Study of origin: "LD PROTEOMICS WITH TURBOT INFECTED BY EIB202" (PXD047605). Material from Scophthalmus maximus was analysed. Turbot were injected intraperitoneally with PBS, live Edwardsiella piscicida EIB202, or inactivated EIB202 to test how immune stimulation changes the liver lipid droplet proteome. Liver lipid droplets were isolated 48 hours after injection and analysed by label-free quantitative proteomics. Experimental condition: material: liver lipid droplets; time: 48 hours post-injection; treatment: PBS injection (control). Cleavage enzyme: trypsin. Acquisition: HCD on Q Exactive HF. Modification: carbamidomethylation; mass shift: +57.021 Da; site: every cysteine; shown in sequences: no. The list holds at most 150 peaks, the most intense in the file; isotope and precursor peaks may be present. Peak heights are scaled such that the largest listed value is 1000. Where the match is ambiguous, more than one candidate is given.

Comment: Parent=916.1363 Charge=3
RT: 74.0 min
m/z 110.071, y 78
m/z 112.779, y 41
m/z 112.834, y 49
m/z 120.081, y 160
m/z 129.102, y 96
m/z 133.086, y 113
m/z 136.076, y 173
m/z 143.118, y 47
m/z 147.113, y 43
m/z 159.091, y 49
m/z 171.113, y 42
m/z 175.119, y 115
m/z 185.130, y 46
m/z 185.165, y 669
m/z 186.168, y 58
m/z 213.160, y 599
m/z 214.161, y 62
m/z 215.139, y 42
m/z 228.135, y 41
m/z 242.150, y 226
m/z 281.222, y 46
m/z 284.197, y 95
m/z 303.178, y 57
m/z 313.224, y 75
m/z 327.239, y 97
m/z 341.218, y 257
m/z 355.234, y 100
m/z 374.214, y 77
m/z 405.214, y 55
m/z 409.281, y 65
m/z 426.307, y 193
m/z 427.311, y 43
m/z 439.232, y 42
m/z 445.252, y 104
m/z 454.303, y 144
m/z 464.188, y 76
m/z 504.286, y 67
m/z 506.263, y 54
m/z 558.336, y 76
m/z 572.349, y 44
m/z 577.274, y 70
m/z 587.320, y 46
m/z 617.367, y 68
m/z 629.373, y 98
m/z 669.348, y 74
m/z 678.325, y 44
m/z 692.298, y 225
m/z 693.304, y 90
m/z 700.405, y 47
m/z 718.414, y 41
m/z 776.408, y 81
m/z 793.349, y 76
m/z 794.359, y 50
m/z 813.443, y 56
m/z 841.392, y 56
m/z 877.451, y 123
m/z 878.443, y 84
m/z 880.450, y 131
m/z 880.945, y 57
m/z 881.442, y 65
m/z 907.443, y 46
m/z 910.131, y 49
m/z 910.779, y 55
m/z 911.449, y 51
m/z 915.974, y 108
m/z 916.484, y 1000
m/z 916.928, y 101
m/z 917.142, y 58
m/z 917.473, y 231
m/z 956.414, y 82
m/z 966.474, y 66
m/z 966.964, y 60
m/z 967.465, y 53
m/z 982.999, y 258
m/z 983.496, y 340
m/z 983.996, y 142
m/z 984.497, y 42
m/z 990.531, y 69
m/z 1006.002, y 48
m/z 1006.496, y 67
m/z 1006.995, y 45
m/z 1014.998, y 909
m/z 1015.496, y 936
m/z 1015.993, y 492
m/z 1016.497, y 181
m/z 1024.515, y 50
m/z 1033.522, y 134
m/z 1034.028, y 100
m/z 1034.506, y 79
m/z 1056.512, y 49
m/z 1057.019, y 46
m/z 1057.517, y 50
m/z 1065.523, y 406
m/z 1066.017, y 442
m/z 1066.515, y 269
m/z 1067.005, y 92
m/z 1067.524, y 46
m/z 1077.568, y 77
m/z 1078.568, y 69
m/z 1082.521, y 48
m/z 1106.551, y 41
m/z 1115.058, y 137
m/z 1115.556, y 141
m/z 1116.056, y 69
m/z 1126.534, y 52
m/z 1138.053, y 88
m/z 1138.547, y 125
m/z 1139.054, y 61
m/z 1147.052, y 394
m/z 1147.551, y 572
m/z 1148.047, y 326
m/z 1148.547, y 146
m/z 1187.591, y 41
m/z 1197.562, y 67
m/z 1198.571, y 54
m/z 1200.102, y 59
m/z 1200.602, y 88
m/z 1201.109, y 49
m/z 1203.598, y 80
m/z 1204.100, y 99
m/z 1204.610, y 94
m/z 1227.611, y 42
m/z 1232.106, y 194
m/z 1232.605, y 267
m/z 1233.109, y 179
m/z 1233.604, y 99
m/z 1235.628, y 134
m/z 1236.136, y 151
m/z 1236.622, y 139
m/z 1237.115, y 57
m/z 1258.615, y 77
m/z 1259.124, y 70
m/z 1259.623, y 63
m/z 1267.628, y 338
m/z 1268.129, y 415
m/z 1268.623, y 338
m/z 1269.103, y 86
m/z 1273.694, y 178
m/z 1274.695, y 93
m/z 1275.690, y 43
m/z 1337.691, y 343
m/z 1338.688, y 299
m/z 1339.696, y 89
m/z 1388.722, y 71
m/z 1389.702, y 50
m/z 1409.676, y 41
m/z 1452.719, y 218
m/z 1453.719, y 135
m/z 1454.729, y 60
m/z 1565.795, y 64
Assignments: 175.12 y1 +R, 303.18 y3 +GA, 374.21 y4 +A, 445.25 y5 +A, 558.34 y6 +L, 629.37 y7 +A, 776.41 y8 +M(ox), 877.45 y9 +T, 439.23 y9^2, 990.53 y10 +L, 1077.57 y11 +S, 1337.69 y13 +PY, 669.35 y13^2, 1452.72 y14 +D, 1565.80 y15 +I, 880.45 y17^2 +GH, 966.47 y19^2 +GD, 1015.00 y20^2 +P, 1065.52 y21^2 +T, 1147.05 y22^2 +Y, 1203.60 y23^2 +L, 1232.11 y24^2 +G, 1267.63 y25^2 +A, 213.16 b2 +VL, 284.20 b3 +A, 341.22 b4 +G, 454.30 b5 +L, 617.37 b6 +Y, 718.41 b7 +T, 1273.69 y13-64, 1388.72 y14-64, 983.00 y20-64^2, 1033.52 y21-64^2, 1056.51 y21-18^2, 1115.06 y22-64^2, 1138.05 y22-18^2, 1200.10 y24-64^2, 1235.63 y25-64^2, 1258.62 y25-18^2, 700.41 b7-18, 185.17 a2, 313.22 a4, 426.31 a5, 910.13 precursor-18^3, 143.12 GL-28 internal, 171.11 GL internal, 185.13 LA internal, 215.14 LT internal, 242.15 LAG internal, 355.23 LAGL internal, 405.21 AGLY internal, 464.19 PGDGH internal, 577.27 PGDGHI internal, 110.07 imm. H, 136.08 imm. Y, 186.17 a2 isotope, 214.16 b2 isotope, 427.31 a5 isotope, 880.95 y17^2 isotope, 881.44 y17^2 2nd isotope, 983.50 y20-64^2 isotope, 984.00 y20-64^2 2nd isotope, 984.50 y20-64^2 3rd isotope, 1015.50 y20^2 isotope, 1015.99 y20^2 2nd isotope, 1016.50 y20^2 3rd isotope, 1034.03 y21-64^2 isotope, 1057.02 y21-18^2 isotope, 1057.52 y21-18^2 2nd isotope, 1066.02 y21^2 isotope, 1066.52 y21^2 2nd isotope, 1078.57 y11 isotope, 1115.56 y22-64^2 isotope, 1116.06 y22-64^2 2nd isotope, 1138.55 y22-18^2 isotope, 1139.05 y22-18^2 2nd isotope, 1147.55 y22^2 isotope, 1148.05 y22^2 2nd isotope, 1148.55 y22^2 3rd isotope, 1200.60 y24-64^2 isotope, 1201.11 y24-64^2 2nd isotope, 1204.10 y23^2 isotope, 1204.61 y23^2 2nd isotope, 1232.61 y24^2 isotope, 1233.11 y24^2 2nd isotope, 1233.60 y24^2 3rd isotope, 1236.14 y25-64^2 isotope, 1259.12 y25-18^2 isotope, 1259.62 y25-18^2 2nd isotope, 1268.13 y25^2 isotope, 1268.62 y25^2 2nd isotope, 1274.70 y13-64 isotope, 1275.69 y13-64 2nd isotope, 1338.69 y13 isotope, 1339.70 y13 2nd isotope, 1453.72 y14 isotope, 1454.73 y14 2nd isotope
Proposed peptide: VLAGLYTPGDGHIDPYSLTM(ox)ALAAGAR
Certainty: 99%
Modified residues: oxidation on M20
Elemental formula: C122H192N32O38S
Calculated mass: 2745.3796 Da
Explained intensity: 77%
Bond coverage: 21 of 26
Organism: Scophthalmus maximus
Order taken from the database: V1-L2, G9-D10, G11-H12, P15-Y16, G25-A26